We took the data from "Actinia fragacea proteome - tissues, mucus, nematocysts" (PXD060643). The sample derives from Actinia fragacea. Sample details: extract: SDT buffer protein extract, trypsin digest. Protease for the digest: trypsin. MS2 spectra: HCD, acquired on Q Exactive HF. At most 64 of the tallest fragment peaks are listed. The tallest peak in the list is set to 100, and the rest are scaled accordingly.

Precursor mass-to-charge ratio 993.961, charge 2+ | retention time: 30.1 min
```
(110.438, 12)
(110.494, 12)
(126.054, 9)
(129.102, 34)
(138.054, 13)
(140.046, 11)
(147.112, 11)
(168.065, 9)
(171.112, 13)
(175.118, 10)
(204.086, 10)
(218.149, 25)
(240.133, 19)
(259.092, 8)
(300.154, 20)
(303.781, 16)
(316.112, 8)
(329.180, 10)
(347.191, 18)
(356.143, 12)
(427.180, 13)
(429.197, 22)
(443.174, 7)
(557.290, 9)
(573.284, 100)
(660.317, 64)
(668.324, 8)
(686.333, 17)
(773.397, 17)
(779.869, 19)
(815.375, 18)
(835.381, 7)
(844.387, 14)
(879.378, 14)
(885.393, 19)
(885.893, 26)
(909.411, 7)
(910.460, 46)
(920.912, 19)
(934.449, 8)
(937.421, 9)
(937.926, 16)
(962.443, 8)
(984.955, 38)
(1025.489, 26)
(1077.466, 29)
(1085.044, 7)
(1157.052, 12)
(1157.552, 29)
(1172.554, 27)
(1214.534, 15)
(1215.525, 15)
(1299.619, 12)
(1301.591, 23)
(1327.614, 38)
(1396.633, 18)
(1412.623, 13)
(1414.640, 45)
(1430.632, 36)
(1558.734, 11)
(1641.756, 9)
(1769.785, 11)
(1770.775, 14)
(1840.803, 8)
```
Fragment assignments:
- y1, 147.112
- y2, 218.149
- y3, 347.191
- y5, 573.284
- y6, 660.317
- y7, 773.397
- y8, 910.460
- y9, 1025.489
- y10, 1172.554
- y11, 1301.591
- y12, 1430.632
- y13, 1558.734
- y13^2, 779.869
- y14^2, 844.387
- y16^2, 937.421
- b2, 171.112
- b3, 300.154
- b4, 429.197
- b5, 557.290
- b6, 686.333
- b7, 815.375
- b8, 962.443
- b9, 1077.466
- b10, 1214.534
- b11, 1327.614
- b12, 1414.640
- b15, 1769.785
- b15^2, 885.393
- b16, 1840.803
- b16^2, 920.912
- y1-H2O, 129.102
- y3-H2O, 329.180
- y12-H2O, 1412.623
- y14-H2O^2, 835.381
- b6-H2O, 668.324
- b12-H2O, 1396.633
- a8, 934.449
- a11, 1299.619
- precursor-H2O^2, 984.955
- int(EE), 259.092
- int(GEE), 316.112
- int(PEE), 356.143
- int(PEEA), 427.180
- int(SPEE), 443.174
- b15^2+i, 885.893
- y16^2+i, 937.926
- b15+i, 1770.775
Top hit: LGEEKEEFDHLSPEEAK, confident, 99%
Modified residues: none
Bonds covered: 15 of 16
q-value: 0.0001
Neutral mass: 1985.907 Da
Order not fixed by the main ion series: P13-E14